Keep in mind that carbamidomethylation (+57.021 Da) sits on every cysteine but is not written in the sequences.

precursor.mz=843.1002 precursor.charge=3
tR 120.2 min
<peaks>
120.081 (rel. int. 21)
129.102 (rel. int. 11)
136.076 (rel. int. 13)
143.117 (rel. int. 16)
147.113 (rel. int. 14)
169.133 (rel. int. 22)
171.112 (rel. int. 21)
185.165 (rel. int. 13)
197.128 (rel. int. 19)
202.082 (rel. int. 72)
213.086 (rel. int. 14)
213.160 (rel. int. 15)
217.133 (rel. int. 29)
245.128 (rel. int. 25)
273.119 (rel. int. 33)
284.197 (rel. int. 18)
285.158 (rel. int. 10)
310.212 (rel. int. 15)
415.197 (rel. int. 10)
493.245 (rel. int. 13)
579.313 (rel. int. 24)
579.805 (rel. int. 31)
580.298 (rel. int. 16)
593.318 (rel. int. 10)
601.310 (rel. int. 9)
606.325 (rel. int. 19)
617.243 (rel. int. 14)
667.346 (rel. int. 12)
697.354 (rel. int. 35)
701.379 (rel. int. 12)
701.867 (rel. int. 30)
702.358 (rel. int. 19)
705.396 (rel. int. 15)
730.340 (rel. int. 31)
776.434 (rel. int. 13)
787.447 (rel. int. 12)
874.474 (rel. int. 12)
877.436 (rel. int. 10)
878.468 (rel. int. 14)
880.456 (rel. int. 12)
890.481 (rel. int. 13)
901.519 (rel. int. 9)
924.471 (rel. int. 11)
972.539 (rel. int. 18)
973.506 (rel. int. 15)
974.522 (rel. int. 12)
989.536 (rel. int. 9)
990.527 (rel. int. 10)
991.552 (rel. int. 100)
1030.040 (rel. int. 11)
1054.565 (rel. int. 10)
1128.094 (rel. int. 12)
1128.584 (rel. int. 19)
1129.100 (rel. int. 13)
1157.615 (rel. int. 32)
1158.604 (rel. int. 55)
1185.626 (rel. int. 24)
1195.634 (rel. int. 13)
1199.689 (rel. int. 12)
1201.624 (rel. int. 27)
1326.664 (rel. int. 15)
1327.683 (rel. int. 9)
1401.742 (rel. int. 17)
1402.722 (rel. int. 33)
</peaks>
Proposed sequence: SNAPVLVDGKDVMPDVNAVLAAM[Oxidation]GK
Estimated probability: 99%
Elemental formula: C108H183N29O36S2
Calculated mass: 2526.2822 Da
Intensity explained: 29%
Bond coverage: 12 of 24
From protein: Glucose-6-phosphate isomerase (pgi, Q1MM06)
Taxon: Rhizobium johnstonii
Neutral mass: 2526.279 Da
Residues whose order the peaks leave open: S1-N2, P4-V5, L6-V12, P14-D15, A21-G24
Fragment matches:
<peaks>
120.081 (rel. int. 21) ?
129.102 (rel. int. 11) y1-H2O
136.076 (rel. int. 13) ?
143.117 (rel. int. 16) ?
147.113 (rel. int. 14) y1
169.133 (rel. int. 22) ?
171.112 (rel. int. 21) ?
185.165 (rel. int. 13) ?
197.128 (rel. int. 19) ?
202.082 (rel. int. 72) b2
213.086 (rel. int. 14) ?
213.160 (rel. int. 15) ?
217.133 (rel. int. 29) ?
245.128 (rel. int. 25) a3
273.119 (rel. int. 33) b3
284.197 (rel. int. 18) internal AVL
285.158 (rel. int. 10) internal VNA
310.212 (rel. int. 15) internal PVL
415.197 (rel. int. 10) ?
493.245 (rel. int. 13) y5
579.313 (rel. int. 24) ?
579.805 (rel. int. 31) ?
580.298 (rel. int. 16) ?
593.318 (rel. int. 10) ?
601.310 (rel. int. 9) y12 2+
606.325 (rel. int. 19) y6
617.243 (rel. int. 14) ?
667.346 (rel. int. 12) ?
697.354 (rel. int. 35) ?
701.379 (rel. int. 12) ?
701.867 (rel. int. 30) ?
702.358 (rel. int. 19) ?
705.396 (rel. int. 15) y7
730.340 (rel. int. 31) ?
776.434 (rel. int. 13) y8
787.447 (rel. int. 12) ?
874.474 (rel. int. 12) ?
877.436 (rel. int. 10) ?
878.468 (rel. int. 14) ?
880.456 (rel. int. 12) ?
890.481 (rel. int. 13) y9
901.519 (rel. int. 9) ?
924.471 (rel. int. 11) ?
972.539 (rel. int. 18) ?
973.506 (rel. int. 15) ?
974.522 (rel. int. 12) ?
989.536 (rel. int. 9) y10
990.527 (rel. int. 10) ?
991.552 (rel. int. 100) ?
1030.040 (rel. int. 11) y20 2+
1054.565 (rel. int. 10) ?
1128.094 (rel. int. 12) y22 2+
1128.584 (rel. int. 19) ?
1129.100 (rel. int. 13) ?
1157.615 (rel. int. 32) ?
1158.604 (rel. int. 55) ?
1185.626 (rel. int. 24) ?
1195.634 (rel. int. 13) b12
1199.689 (rel. int. 12) ?
1201.624 (rel. int. 27) y12
1326.664 (rel. int. 15) b13
1327.683 (rel. int. 9) ?
1401.742 (rel. int. 17) ?
1402.722 (rel. int. 33) ?
</peaks>

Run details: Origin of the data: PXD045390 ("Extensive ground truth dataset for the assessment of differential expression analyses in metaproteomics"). enzyme=trypsin. MS2 spectra: HCD, acquired on Orbitrap Exploris 480.